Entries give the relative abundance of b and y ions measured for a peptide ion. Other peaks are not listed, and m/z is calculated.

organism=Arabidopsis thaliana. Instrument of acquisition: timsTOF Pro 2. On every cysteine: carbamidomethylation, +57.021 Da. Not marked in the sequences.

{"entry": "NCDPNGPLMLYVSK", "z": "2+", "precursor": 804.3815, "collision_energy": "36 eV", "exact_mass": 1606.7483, "masses": [275.081,390.108,496.277,609.361,740.401,950.538,999.402,1007.559,1112.486,1121.602,1218.655], "heights": [94,83,100,56,79,66,56,40,29,39,48], "label": ["b2","b3","y4","y5","y6","y8","b9","y9","b10","y10","y11"]}

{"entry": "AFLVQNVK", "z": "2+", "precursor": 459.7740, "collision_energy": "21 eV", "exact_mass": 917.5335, "masses": [360.224,488.283,587.351,700.435,847.504], "heights": [31,75,64,100,64], "label": ["y3","y4","y5","y6","y7"]}

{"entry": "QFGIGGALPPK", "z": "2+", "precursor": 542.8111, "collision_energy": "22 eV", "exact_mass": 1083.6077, "masses": [276.134,341.218,639.382,752.466,809.488,841.457,956.556], "heights": [66,100,98,46,93,72,75], "label": ["b2","y3","y7","y8","y9","b9","y10"]}

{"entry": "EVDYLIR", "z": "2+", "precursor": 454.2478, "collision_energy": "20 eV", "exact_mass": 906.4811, "masses": [288.203,401.287,564.350,679.377,778.446], "heights": [72,46,53,100,13], "label": ["y2","y3","y4","y5","y6"]}

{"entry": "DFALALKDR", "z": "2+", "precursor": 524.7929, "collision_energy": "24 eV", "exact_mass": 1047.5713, "masses": [263.103,531.325,602.362,715.446,786.483], "heights": [100,58,65,82,79], "label": ["b2","y4","y5","y6","y7"]}

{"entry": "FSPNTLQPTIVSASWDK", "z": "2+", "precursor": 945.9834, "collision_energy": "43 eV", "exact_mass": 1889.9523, "masses": [446.203,535.251,547.251,660.335,693.320,788.394,792.389,885.446,1006.520,1099.578,1103.573,1198.647,1231.632,1344.716], "heights": [42,80,74,100,70,88,52,69,26,8,76,56,44,36], "label": ["b4","y4","b5","b6","y6","b7","y7","b8","y9","b10","y10","b11","y11","y12"]}

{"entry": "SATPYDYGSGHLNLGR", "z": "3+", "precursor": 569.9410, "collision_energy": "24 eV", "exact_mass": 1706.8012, "masses": [455.746,537.278,572.352,594.791,724.849,767.352,775.373,910.485,1188.576,1351.639], "heights": [84,69,30,100,67,17,46,24,36,5], "label": ["y9^2","y10^2","y5","y11^2","y13^2","b15^2","y14^2","y9","y11","y12"]}

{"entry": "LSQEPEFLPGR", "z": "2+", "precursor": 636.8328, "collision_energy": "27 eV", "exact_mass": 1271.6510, "masses": [329.182,329.193,442.277,458.225,589.346,815.441,831.388,944.472,944.484,1072.542,1159.574], "heights": [85,89,70,49,39,100,5,26,58,34,34], "label": ["b3","y3","y4","b4","y5","y7","b7","b8","y8","y9","y10"]}

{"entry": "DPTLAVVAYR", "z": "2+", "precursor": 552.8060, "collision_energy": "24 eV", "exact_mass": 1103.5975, "masses": [314.135,409.219,498.256,508.288,607.356,678.393,791.477], "heights": [86,82,49,55,100,31,53], "label": ["b3","y3","b5","y4","y5","y6","y7"]}

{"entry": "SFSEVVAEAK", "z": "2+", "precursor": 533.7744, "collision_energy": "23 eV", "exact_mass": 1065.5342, "masses": [235.108,347.193,418.230,517.298,550.251,616.366,720.356,745.409,832.441,979.509], "heights": [13,64,15,70,22,62,52,69,100,49], "label": ["b2","y3","y4","y5","b5","y6","b7","y7","y8","y9"]}